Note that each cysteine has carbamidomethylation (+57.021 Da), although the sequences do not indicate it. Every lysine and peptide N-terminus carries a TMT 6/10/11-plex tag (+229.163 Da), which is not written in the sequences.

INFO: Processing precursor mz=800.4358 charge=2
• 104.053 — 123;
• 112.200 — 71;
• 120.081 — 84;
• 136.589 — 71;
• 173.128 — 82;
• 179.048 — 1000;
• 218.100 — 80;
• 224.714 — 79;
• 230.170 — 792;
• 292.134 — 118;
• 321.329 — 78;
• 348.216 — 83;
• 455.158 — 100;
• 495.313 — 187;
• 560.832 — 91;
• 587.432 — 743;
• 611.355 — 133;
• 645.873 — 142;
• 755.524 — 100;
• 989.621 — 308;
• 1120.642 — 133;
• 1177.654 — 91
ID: KPASFMTSIC
Reliability: 0.99
Mods: only the fixed ones | Chemical formula: C65[13C]8H120N14[15N]2O19S2 | Error: +0.3 ppm | Share of listed intensity explained: 84% | Backbone bonds with an ion: 7 of 9 | From protein: ATP-citrate synthase (ACLY, P53396) | Protein's organism: Homo sapiens | Residues whose order the peaks leave open: P2-A3, S4-F5
Ion assignments:
• 104.053 — 123 Imm-M;
• 112.200 — 71 unassigned;
• 120.081 — 84 Imm-F;
• 136.589 — 71 unassigned;
• 173.128 — 82 unassigned;
• 179.048 — 1000 y1;
• 218.100 — 80 unassigned;
• 224.714 — 79 unassigned;
• 230.170 — 792 cleaved tag;
• 292.134 — 118 y2;
• 321.329 — 78 unassigned;
• 348.216 — 83 unassigned;
• 455.158 — 100 unassigned;
• 495.313 — 187 b5 2+;
• 560.832 — 91 b6 2+;
• 587.432 — 743 b1;
• 611.355 — 133 b7 2+;
• 645.873 — 142 b8-H2O 2+;
• 755.524 — 100 b3;
• 989.621 — 308 b5;
• 1120.642 — 133 b6;
• 1177.654 — 91 unassigned

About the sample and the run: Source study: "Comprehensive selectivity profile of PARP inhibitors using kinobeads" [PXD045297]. The sample derives from Homo sapiens. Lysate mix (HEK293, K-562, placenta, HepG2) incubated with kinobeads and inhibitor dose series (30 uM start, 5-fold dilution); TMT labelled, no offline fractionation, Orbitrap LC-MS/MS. The sample: material: lysate mix of HEK293, K-562, HepG2 cells and placenta; method: kinobeads pull-down, TMT labelled. Proteins were cut into peptides with trypsin.